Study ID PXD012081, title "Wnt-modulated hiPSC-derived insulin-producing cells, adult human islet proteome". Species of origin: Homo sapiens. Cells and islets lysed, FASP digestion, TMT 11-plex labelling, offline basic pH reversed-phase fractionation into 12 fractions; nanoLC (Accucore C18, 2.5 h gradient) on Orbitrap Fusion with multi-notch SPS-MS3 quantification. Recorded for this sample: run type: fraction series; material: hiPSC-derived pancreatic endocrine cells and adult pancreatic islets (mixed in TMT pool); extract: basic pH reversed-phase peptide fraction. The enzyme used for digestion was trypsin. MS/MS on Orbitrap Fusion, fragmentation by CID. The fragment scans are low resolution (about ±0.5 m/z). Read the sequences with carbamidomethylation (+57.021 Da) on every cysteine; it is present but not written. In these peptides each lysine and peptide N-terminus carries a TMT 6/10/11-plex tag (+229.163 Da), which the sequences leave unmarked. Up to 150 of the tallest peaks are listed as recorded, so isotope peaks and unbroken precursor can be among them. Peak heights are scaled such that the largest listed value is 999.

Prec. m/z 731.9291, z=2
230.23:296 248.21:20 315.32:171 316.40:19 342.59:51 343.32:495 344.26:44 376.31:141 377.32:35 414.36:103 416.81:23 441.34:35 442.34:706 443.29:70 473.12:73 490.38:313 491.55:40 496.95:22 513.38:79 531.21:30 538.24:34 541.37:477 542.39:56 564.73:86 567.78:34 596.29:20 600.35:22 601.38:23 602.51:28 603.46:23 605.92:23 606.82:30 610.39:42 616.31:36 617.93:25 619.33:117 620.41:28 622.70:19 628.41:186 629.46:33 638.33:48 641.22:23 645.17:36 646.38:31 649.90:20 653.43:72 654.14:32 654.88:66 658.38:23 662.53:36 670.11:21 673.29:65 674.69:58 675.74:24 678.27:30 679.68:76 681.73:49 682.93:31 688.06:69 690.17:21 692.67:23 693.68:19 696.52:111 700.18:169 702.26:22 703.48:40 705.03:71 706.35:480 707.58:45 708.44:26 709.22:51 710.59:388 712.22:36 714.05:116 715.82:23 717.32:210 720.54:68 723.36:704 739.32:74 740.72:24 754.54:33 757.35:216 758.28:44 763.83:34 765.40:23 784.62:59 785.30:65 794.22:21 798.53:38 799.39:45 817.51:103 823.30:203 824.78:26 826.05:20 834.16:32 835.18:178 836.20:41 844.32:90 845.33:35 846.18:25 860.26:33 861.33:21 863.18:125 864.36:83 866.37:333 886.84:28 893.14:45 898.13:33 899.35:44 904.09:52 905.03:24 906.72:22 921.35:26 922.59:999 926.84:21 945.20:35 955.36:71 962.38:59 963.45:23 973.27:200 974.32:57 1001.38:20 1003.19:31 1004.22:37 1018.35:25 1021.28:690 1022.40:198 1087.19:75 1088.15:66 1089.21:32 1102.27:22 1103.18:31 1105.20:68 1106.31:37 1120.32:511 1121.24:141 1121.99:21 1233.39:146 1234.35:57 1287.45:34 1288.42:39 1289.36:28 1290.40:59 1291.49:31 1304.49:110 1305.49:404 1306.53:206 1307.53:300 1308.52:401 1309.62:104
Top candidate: LVVSESENK
Posterior probability: 99%
PTMs: only the fixed ones | Chemical formula: C58[13C]8H113N13[15N]2O21 | Bonds covered: 8 of 8 | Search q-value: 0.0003 | Taxon: Homo sapiens | Observed mass: 1461.844 Da | Residues whose order the peaks leave open: none
Fragment ions: {"315.32": "a1", "343.32": "b1", "376.31": "y1", "377.32": "y1 isotope", "414.36": "a2", "442.34": "b2", "443.29": "b2 isotope", "490.38": "y2", "491.55": "y2 isotope", "513.38": "a3", "541.37": "b3", "542.39": "b3 isotope", "610.39": "b4-H2O", "619.33": "y3", "620.41": "y3 isotope", "628.41": "b4", "629.46": "b4 isotope", "706.35": "y4", "723.36": "precursor-H2O++", "757.35": "b5", "758.28": "b5 isotope", "817.51": "y5-H2O", "835.18": "y5", "836.20": "y5 isotope", "844.32": "b6", "845.33": "b6 isotope", "922.59": "y6", "973.27": "b7", "974.32": "b7 isotope", "1021.28": "y7", "1022.40": "y7 isotope", "1120.32": "y8", "1121.24": "y8 isotope"}